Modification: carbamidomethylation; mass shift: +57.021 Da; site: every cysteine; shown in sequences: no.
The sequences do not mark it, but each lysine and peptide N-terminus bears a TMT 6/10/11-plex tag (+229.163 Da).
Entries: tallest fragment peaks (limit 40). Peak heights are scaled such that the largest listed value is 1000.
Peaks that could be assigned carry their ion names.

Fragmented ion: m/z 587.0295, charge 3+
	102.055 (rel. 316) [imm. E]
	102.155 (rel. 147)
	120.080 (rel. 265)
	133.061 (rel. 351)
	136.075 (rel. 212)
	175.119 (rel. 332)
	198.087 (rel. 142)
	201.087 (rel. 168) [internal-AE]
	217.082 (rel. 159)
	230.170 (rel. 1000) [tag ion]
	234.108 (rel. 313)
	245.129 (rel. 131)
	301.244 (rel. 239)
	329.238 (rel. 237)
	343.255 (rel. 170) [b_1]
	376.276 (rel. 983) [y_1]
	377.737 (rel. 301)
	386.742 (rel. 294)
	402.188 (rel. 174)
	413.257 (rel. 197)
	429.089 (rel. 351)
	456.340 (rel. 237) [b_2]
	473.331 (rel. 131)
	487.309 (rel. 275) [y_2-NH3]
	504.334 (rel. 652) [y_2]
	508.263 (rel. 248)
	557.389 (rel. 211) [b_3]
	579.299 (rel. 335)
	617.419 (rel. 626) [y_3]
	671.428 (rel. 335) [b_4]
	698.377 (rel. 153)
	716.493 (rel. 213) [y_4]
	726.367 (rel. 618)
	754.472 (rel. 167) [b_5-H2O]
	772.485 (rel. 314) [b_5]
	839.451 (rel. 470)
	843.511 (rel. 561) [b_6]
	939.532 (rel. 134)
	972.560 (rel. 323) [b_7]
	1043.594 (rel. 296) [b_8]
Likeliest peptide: LITNTAEAVLQK
Match confidence: 0.99
Modifications: only the fixed ones
Elemental formula: C73[13C]8H141N17[15N]2O23
Mass error: +0.6 ppm
Bonds covered: 11 of 11
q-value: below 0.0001
Residues whose order the peaks leave open: none

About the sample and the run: Source organism: Rattus norvegicus. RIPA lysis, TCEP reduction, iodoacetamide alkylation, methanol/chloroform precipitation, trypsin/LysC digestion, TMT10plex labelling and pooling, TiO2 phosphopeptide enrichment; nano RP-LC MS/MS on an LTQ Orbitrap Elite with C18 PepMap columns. Sample details: strain: INS-1E; material: cell lysate; medium: Krebs-Ringer bicarbonate HEPES buffer; multiplexed conditions: high glucose 16.7 mM and low glucose 2.5 mM at 5, 30 and 60 min. Digestion of the proteins employed trypsin. Spectra were acquired on LTQ Orbitrap Elite.